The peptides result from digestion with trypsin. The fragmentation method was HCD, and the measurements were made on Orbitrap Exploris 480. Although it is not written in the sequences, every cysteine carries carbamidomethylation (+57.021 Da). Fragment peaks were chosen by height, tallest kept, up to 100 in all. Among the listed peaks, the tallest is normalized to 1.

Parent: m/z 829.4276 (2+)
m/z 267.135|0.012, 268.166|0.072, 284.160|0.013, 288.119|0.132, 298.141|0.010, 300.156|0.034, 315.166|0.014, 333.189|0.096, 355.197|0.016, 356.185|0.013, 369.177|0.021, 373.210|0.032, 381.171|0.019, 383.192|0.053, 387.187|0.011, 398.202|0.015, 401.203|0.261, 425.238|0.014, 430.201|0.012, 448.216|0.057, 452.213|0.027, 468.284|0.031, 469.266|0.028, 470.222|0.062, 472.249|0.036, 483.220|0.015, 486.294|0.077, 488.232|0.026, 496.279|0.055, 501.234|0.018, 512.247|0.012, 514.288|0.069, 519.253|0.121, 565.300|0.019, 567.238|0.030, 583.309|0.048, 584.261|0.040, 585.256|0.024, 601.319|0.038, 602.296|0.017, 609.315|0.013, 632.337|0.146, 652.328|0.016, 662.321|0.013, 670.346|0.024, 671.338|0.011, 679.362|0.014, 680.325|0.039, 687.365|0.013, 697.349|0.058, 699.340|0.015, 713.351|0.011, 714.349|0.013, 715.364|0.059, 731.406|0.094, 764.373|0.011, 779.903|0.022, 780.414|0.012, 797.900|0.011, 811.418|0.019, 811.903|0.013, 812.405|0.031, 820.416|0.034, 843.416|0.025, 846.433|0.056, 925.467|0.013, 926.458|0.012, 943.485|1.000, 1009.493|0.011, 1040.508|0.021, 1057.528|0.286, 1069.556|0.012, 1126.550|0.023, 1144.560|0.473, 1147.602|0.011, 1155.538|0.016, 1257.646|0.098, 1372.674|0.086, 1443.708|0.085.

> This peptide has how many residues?
It has 16 residues.

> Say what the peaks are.
333.189 is y3; 448.216 is y4; 519.253 is y5; 632.337 is y6; 731.406 is y7; 846.433 is y8; 943.485 is y9; 472.249 is y9^2; 1057.528 is y10; 1144.560 is y11; 1257.646 is y12; 1372.674 is y13; 1443.708 is y14; 401.203 is b4; 514.288 is b5; 601.319 is b6; 715.364 is b7; 430.201 is y4-H2O; 925.467 is y9-H2O; 926.458 is y9-NH3; 1040.508 is y10-NH3; 1126.550 is y11-H2O; 713.351 is y14-H2O^2; 764.373 is y15-NH3^2; 268.166 is b3-H2O; 383.192 is b4-H2O; 496.279 is b5-H2O; 583.309 is b6-H2O; 697.349 is b7-H2O; 1009.493 is b10-NH3; 373.210 is a4; 486.294 is a5; 687.365 is a7; 820.416 is precursor-H2O^2; 288.119 is int(TAD); 300.156 is int(ADL); 315.166 is int(LSN); 387.187 is int(ADLS); 425.238 is int(PDVL)

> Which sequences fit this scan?
1. LTADLSNPDVLADSAR	good, 90%

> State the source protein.
Peptide chain release factor 1 (prfA, Q1D2Q9), residues 15 to 30.

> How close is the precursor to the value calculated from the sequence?
Calculated m/z 829.4232 implies an error of +5.3 ppm.

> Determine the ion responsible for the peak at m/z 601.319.
For m/z 601.319, the assignment is b6: the first 6 residues (LTADLS), charge 1+.

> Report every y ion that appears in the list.
y3, y4, y5, y6, y7, y8, y9, y10, y11, y12, y13 and y14.